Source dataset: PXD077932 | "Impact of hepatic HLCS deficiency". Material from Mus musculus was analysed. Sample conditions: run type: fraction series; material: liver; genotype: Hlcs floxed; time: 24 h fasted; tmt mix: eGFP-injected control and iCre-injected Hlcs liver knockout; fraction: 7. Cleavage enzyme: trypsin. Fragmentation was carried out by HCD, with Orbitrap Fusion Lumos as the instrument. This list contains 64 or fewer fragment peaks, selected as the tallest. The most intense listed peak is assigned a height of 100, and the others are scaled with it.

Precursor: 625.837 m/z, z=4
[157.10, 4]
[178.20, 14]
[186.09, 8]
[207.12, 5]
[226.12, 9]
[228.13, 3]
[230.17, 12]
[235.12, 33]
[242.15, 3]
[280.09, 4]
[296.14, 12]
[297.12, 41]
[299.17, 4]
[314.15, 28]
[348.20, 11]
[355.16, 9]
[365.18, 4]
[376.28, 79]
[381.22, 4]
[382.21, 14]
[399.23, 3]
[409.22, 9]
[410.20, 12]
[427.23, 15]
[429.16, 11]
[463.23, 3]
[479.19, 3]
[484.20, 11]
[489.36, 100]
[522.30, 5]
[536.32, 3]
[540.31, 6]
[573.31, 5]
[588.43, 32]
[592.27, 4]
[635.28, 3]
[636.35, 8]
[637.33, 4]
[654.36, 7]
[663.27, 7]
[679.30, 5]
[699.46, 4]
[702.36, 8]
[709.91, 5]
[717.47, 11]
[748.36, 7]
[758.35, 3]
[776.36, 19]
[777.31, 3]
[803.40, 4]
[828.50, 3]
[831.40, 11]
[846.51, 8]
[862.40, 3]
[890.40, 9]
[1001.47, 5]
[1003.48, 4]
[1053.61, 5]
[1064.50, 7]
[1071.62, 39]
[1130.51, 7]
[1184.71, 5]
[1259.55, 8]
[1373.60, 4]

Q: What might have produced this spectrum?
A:
  QGQIINPSEDPHLPQEEVLK[TMT6plex] (99%)

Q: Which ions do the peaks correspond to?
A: 489.36 = y_2; 376.28 = y_1; 297.12 = b_3-NH3; 1071.62 = y_7; 235.12 = int(PH); 588.43 = y_3; 314.15 = b_3; 427.23 = b_4; 410.20 = b_4-NH3; 230.17 = intact tag; 296.14 = b_3-H2O; 348.20 = int(PHL); 429.16 = int(PSED); 717.47 = y_4; 484.20 = int(PQEE); 355.16 = int(PQE); 409.22 = b_4-H2O; 226.12 = int(PQ); 186.09 = b_2; 846.51 = y_5; 702.36 = int(PHLPQE); 636.35 = b_6-H2O; 663.27 = int(PSEDPH); 654.36 = b_6; 1064.50 = b_10-H2O; 540.31 = b_5; 1053.61 = y_7-H2O; 1184.71 = y_8; 573.31 = int(PHLPQ); 522.30 = b_5-H2O; 709.91 = y_10++; 207.12 = int(PH-CO); 299.17 = int(GQI); 699.46 = y_4-H2O; 637.33 = b_6-NH3; 399.23 = a_4; 463.23 = int(DPHL); 479.19 = int(EDPH); 828.50 = y_5-H2O; 228.13 = int(IN); 536.32 = y_7++; 242.15 = int(QI)

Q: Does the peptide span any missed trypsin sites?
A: No missed sites.

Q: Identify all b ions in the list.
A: b2, b3, b4, b5 and b6.